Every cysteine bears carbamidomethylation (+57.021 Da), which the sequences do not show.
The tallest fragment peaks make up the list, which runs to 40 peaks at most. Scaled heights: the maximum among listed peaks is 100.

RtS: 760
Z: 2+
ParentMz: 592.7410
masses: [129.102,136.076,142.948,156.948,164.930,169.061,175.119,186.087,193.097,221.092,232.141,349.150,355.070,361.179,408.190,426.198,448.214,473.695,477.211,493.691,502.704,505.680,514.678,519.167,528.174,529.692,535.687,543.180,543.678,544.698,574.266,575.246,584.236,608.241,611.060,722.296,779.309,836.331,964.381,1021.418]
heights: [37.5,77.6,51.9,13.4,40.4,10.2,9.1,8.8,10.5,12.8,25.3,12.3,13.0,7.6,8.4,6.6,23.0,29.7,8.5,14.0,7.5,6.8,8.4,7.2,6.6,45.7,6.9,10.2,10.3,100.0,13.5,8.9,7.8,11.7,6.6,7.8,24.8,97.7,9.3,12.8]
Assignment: YGQGGNCSEGR
Posterior probability: 99%
PTMs: only the fixed ones
Chemical formula: C45H69N17O19S
Monoisotopic mass: 1183.4676 Da
Mass error: -0.2 ppm
Explained intensity: 47%
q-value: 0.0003
Species: Bos taurus
Precursor neutral mass: 1183.467 Da
What each peak is: 136.076 imm(Y), 175.119 y1, 186.087 int(GQ), 193.097 a2, 221.092 b2, 232.141 y2, 349.150 b3, 361.179 y3, 448.214 y4, 473.695 y9-18^2, 584.236 precursor-17^2, 608.241 y5, 722.296 y6, 779.309 y7, 836.331 y8, 964.381 y9, 1021.418 y10

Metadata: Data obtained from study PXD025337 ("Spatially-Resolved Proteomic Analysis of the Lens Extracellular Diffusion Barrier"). Sample source (organism): Bos taurus. The study characterises proteins that may form the extracellular diffusion barrier in the bovine lens. Three regions of the lens cortex, defined by dye penetration, were isolated by laser capture microdissection. Soluble and insoluble protein fractions from each region were compared by quantitative proteomics. Sample conditions: material: lens cortex (laser capture microdissected). The peptides result from digestion with trypsin. Mass spectrometer Q Exactive Plus, fragmentation HCD.